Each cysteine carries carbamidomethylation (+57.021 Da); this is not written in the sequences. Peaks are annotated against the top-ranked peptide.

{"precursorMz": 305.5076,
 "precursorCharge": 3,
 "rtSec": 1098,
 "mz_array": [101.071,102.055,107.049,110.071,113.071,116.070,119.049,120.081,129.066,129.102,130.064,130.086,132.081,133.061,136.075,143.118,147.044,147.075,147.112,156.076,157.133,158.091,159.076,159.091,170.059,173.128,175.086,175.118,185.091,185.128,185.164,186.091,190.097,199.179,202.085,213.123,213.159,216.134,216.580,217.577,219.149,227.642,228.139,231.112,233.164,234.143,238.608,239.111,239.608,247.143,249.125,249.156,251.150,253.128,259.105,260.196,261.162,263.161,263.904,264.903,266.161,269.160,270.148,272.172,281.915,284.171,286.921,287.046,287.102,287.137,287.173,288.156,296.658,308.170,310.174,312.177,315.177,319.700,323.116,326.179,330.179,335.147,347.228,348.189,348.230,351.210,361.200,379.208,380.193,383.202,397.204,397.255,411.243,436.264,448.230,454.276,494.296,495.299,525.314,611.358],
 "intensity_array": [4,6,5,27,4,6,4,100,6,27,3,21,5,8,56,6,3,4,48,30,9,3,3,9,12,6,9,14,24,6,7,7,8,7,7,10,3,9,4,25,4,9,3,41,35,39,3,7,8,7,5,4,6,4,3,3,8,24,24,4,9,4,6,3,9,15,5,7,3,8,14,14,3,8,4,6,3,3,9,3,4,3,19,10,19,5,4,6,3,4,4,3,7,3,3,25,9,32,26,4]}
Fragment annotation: 147.112 [y_1 +K] | 284.171 [y_2 +H] | 397.255 [y_3 +L] | 454.276 [y_4 +G] | 227.642 [y_4++] | 525.314 [y_5 +A] | 263.161 [y_5++] | 319.700 [y_6++ +I] | 129.102 [y_1-H2O] | 130.086 [y_1-NH3] | 266.161 [y_2-H2O] | 436.264 [y_4-H2O] | 259.105 [b_2-H2O] | 102.055 [a_1] | 249.125 [a_2] | 308.170 [internal GLH] | 379.208 [internal AGLH] | 110.071 [immonium H] | 120.081 [immonium F]
Assignment: EFIAGLHK
Match confidence: high, 99%
Mods: none
Molecular formula: C43H67N11O11
Calculated monoisotopic mass: 913.5022 Da
Mass error: -1.3 ppm
Share of listed intensity explained: 33%
Backbone bonds with an ion: 6 of 7
Precursor neutral mass: 913.501 Da
Residues the ladder does not order: E1-F2

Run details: The sample originates from Arabidopsis thaliana. For digestion, trypsin was used. Spectra were acquired by HCD fragmentation; the instrument was LTQ.